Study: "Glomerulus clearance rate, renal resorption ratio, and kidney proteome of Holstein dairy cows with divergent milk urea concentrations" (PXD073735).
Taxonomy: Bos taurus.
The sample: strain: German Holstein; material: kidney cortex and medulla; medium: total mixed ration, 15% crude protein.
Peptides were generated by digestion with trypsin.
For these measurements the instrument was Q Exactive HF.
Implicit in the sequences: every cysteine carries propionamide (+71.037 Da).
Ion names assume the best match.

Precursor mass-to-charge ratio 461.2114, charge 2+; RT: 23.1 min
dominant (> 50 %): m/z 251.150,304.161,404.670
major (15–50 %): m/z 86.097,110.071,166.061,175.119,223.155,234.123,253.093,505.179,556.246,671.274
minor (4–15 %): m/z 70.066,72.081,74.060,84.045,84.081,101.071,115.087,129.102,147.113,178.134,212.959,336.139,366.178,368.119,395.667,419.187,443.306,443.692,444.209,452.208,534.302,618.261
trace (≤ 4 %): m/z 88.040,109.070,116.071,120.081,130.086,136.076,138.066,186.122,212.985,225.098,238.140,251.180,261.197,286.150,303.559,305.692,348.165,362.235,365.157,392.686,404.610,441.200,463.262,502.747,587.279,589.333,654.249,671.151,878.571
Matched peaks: 175.119 -> y1, 304.161 -> y2, 419.187 -> y3, 556.246 -> y4, 671.274 -> y5, 336.139 -> y5++, 404.670 -> y6++, 251.150 -> b2, 366.178 -> b3, 618.261 -> b5, 286.150 -> y2-H2O, 654.249 -> y5-NH3, 395.667 -> y6-H2O++, 348.165 -> b3-H2O, 223.155 -> a2, 452.208 -> parent-H2O++, 225.098 -> int. HD-CO, 253.093 -> int. HD, 368.119 -> int. DHD, 505.179 -> int. HDHD, 84.045 -> imm. E-H2O, 86.097 -> imm. L/I, 88.040 -> imm. D, 110.071 -> imm. H
Best match: LHDHDER (very high)
PTMs: none; Chemical formula: C37H56N14O14; Monoisotopic mass: 920.4100 Da; Explained intensity: 71%; Cleavages seen: 6 of 6; Protein match: N-acyl-aliphatic-L-amino acid amidohydrolase (ACY1, F1MR63); Cleavage: one end was not made by the enzyme